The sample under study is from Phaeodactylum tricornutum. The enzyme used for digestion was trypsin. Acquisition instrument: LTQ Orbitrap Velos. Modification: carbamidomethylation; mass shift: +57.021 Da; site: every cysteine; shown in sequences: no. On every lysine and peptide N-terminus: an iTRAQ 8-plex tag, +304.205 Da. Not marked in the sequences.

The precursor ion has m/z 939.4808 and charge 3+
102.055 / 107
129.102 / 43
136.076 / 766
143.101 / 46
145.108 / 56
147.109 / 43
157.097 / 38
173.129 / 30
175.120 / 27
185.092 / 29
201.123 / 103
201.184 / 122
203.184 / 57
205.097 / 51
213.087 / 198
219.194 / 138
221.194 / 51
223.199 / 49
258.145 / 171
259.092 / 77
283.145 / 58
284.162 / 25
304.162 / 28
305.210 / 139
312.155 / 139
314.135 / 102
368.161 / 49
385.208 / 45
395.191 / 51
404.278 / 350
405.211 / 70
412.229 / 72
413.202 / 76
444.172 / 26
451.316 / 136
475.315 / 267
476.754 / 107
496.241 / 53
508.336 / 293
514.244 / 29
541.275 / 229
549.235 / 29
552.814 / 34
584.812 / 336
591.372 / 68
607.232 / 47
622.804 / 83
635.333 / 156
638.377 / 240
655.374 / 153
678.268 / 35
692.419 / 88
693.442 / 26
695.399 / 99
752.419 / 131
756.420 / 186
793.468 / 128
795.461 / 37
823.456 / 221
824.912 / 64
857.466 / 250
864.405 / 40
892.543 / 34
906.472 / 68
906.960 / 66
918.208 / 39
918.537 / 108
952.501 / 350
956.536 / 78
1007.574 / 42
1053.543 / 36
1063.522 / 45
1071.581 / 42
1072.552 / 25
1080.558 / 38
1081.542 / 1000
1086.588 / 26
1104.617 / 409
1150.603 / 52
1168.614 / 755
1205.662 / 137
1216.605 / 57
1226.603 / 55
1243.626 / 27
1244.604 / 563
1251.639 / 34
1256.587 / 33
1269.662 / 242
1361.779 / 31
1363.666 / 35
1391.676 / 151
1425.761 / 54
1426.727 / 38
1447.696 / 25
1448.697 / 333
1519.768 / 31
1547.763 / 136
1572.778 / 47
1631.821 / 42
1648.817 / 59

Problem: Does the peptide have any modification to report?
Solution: Yes, the peptide has deamidation on Q7 and oxidation on M19.

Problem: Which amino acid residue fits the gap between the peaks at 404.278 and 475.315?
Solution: The distance between the peaks is 71.037, which fits the residue mass of alanine (A), 71.037.

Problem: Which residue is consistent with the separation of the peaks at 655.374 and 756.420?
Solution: The interval measures 101.046 and matches threonine (T), residue mass 101.048.

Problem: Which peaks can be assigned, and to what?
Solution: y1 +K (451.316); y2 +G (508.336); y3 +M[+15.9949] (655.374); y4 +T (756.420); y5 +T (857.466); y6 +V (956.536); y8 +PD (1168.614); y8(2+) (584.812); y9 +T (1269.662); y9(2+) (635.333); y11 +GV (1425.761); b1 +V (404.278); b2 +A (475.315); b3 +Y (638.377); b4 +G (695.399); b5 +G (752.419); b6 +A (823.456); b7 +Q[+0.9840] (952.501); b8 +E (1081.542); b9 +Y (1244.604); b10 +F (1391.676); b11 +G (1448.697); b12 +V (1547.763); b13 +T (1648.817); y3-CH4SO (591.372); y4-CH4SO (692.419); y5-CH4SO (793.468); y6-CH4SO (892.543); y7-H2O (1053.543); y8-CH4SO (1104.617); y8-H2O (1150.603); y8-CH4SO(2+) (552.814); y9-CH4SO (1205.662); y9-H2O (1251.639); b8-H2O (1063.522); b9-H2O (1226.603); a6 (795.461); a9 (1216.605); a12 (1519.768); GV-CO internal (129.102); GV internal (157.097); VT-CO internal (173.129); PD-CO internal (185.092); VT internal (201.123); FG internal (205.097); PD internal (213.087); GVT internal (258.145); Q[+0.9840]E internal (259.092); FGV internal (304.162); PDV internal (312.155); TPD internal (314.135); YFG internal (368.161); FGVT internal (405.211); VTPD internal (413.202); imm E (102.055); imm Y (136.076); whole tag (305.210)

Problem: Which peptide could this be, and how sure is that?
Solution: VAYGGAQ[+0.9840]EYFGVTPDVTTM[+15.9949]GK
Estimated probability: 0.99

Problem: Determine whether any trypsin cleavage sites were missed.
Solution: No missed cleavages.

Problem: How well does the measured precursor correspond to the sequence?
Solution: The calculated m/z equals 939.4806; accordingly, the error equals +0.2 ppm.

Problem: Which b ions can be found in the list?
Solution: b1, b2, b3, b4, b5, b6, b7, b8, b9, b10, b11, b12 and b13.

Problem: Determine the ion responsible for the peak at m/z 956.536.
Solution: m/z 956.536: y6, the last 6 residues (VTTMGK), charge 1+.